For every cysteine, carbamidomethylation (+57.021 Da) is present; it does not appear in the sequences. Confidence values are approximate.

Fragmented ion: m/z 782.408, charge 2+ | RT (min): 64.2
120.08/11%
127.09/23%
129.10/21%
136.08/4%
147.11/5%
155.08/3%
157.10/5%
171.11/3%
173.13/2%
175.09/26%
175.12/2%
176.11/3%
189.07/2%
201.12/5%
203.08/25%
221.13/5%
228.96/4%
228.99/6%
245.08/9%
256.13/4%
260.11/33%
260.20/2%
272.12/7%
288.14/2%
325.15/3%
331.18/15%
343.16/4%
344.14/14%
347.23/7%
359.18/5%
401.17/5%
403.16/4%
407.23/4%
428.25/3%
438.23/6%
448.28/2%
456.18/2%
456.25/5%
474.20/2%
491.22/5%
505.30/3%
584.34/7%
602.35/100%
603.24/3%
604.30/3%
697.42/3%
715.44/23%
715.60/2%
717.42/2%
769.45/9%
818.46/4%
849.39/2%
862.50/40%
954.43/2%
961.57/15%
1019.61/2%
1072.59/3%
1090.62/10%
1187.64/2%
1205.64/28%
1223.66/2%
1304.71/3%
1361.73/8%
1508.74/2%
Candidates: no confident match

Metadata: Sample details: organism: Metallosphaera javensis; material: whole cells; treatment: none (host monoculture). Proteolysis was carried out with trypsin. MS2 spectra: HCD, acquired on Orbitrap Exploris 480.